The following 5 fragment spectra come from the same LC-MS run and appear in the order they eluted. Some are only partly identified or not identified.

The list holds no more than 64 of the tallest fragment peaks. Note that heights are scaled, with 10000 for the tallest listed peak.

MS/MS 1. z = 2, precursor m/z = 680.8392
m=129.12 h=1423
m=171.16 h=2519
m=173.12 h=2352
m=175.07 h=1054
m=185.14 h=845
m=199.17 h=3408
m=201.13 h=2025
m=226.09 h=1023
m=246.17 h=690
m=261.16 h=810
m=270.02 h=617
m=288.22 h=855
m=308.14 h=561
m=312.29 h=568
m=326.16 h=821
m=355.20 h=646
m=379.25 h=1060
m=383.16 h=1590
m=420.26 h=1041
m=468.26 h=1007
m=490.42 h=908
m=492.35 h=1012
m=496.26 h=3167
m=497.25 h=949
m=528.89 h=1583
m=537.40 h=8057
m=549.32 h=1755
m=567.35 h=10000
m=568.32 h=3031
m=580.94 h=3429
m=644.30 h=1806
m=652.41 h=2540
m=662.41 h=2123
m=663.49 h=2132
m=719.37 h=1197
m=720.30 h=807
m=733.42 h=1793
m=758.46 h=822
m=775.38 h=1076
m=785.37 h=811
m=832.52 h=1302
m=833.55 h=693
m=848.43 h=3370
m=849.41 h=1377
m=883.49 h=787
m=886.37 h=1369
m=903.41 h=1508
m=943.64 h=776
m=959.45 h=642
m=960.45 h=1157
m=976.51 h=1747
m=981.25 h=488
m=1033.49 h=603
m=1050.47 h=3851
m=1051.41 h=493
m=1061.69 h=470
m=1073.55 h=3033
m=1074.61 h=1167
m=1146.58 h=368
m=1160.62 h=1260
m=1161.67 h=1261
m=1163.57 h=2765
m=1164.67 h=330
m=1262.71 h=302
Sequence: SLSPQEDALTGSR, probability 0.98
Monoisotopic mass: 1359.6630 Da
Intensity explained: 36%
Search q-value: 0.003
Precursor neutral mass: 1359.664 Da
Fragment assignments:
* 175.07 = y(1) +R
* 420.26 = y(4) +TGS
* 719.37 = y(7) +DAL
* 848.43 = y(8) +E
* 976.51 = y(9) +Q
* 1073.55 = y(10) +P
* 537.40 = y(10)++
* 1160.62 = y(11) +S
* 580.94 = y(11)++
* 201.13 = b(2) +SL
* 288.22 = b(3) +S
* 959.45 = y(9)-NH3
* 270.02 = b(3)-H2O
* 496.26 = b(5)-NH3
* 173.12 = a(2)
* 497.25 = b(5)-NH3 iso1
* 849.41 = y(8) iso1
* 1074.61 = y(10) iso1

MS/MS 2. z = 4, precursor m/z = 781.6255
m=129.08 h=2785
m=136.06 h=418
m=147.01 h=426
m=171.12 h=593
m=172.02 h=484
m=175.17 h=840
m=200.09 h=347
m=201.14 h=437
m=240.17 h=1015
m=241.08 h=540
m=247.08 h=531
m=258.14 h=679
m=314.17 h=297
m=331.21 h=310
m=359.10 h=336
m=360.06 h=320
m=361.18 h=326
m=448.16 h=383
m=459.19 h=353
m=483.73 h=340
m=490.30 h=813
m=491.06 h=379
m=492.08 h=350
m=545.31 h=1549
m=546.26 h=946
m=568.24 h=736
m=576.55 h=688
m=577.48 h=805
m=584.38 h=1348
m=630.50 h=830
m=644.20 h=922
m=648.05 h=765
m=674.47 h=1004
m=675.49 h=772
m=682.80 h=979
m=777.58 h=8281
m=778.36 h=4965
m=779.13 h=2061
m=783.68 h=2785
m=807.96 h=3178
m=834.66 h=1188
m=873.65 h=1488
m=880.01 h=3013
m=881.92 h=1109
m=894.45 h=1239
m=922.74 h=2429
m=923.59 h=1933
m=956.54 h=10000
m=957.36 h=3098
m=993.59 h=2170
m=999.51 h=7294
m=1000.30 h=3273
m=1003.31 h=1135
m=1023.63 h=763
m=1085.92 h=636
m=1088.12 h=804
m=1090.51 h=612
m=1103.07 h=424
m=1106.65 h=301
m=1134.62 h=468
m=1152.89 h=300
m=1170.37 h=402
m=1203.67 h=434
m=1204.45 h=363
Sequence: VYSEDGACRSVEVAAGATARHVCEM(+15.99)LVQR, probability 0.55
Precursor neutral mass: 3122.473 Da
Fragment assignments:
* 175.17 = y(1) +R
* 258.14 = y(4)++ +LVQ
* 894.45 = y(7) +CEM(+15.99)
* 993.59 = y(8) +V
* 240.17 = b(4)++
* 584.38 = b(11)++
* 1106.65 = b(22)-H2O++
* 644.20 = y(10)++ or y(5)-H2O
* 136.06 = imm. Y

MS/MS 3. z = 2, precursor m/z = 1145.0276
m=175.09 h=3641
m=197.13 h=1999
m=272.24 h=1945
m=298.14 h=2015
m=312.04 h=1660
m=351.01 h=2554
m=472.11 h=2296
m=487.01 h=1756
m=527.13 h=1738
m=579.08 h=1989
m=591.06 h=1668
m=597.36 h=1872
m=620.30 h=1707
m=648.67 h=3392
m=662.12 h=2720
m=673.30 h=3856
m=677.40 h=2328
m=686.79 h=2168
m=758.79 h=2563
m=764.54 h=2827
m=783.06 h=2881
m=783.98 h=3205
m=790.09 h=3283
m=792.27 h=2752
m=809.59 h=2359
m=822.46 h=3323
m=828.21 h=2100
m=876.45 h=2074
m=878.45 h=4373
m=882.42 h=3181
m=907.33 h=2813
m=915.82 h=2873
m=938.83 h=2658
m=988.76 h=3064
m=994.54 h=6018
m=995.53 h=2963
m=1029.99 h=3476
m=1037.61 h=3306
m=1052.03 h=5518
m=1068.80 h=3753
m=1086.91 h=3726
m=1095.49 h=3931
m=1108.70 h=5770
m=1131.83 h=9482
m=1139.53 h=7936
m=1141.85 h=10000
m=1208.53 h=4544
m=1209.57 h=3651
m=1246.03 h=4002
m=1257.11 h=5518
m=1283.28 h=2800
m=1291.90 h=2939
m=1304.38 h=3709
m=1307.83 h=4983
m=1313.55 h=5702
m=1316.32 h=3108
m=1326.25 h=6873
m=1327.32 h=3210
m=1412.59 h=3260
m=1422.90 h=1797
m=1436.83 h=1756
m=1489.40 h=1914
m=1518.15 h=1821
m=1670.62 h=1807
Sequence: TTATVDTYESLLSDSNSNQSR, probability 0.90
Monoisotopic mass: 2288.0404 Da
Intensity explained: 11%
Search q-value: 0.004
Precursor neutral mass: 2288.041 Da
Fragment assignments:
* 792.27 = y(7)
* 907.33 = y(8) +D
* 994.54 = y(9) +S
* 1307.83 = y(12) +SLL
* 1436.83 = y(13) +E
* 175.09 = y(1) or a(2)
* 995.53 = y(9) iso1

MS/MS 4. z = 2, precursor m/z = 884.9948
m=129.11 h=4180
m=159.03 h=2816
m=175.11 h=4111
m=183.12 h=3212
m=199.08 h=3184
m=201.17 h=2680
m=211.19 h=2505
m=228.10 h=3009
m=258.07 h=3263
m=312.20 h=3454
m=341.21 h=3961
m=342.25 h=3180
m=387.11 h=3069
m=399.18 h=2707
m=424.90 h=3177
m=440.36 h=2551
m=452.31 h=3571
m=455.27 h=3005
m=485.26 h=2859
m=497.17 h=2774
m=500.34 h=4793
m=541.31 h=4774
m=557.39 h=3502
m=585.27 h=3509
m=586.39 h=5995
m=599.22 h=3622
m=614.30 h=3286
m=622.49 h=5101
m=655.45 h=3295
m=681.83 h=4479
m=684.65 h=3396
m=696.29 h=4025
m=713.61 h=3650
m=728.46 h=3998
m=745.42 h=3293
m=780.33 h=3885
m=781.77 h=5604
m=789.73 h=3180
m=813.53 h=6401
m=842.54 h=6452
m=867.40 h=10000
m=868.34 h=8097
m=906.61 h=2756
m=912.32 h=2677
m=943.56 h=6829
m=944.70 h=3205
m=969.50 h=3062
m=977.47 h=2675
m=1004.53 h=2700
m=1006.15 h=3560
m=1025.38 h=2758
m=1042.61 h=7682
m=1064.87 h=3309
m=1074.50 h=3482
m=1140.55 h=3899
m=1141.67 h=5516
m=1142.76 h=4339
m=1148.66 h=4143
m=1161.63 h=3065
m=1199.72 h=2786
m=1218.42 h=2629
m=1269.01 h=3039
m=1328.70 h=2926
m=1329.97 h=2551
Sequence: no peptide assigned
Precursor neutral mass: 1767.975 Da

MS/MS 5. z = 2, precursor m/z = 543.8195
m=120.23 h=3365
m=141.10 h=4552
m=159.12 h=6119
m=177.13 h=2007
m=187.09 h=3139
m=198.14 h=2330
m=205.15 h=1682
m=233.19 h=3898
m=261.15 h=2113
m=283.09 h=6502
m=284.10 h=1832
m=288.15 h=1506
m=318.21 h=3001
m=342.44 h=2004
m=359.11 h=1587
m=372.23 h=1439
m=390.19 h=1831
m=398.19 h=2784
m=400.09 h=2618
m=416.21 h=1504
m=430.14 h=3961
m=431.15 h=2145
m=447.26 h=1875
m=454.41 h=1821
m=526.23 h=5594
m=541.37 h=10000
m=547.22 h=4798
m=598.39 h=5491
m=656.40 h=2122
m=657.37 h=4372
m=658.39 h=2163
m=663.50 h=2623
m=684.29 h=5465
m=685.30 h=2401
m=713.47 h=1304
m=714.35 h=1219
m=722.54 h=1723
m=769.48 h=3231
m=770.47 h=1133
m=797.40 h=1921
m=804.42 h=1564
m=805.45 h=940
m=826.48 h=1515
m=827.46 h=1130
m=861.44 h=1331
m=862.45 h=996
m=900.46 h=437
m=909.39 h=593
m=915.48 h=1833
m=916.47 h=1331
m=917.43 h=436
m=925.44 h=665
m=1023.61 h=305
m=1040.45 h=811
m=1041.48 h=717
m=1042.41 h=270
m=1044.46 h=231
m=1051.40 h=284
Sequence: not identified
Precursor neutral mass: 1085.624 Da

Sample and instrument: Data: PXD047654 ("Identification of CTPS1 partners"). The biological material was derived from Homo sapiens. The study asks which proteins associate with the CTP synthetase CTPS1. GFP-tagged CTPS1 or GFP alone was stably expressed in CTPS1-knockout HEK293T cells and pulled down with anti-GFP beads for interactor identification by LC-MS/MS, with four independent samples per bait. Recorded for this sample: strain: HEK293T; material: cells; extract: GFP-Trap immunoprecipitate, on-bead tryptic digest. Proteins were proteolysed with trypsin. Instrument used: Orbitrap Fusion. Fragmentation used: HCD. Fragment m/z values are accurate only to about 0.5.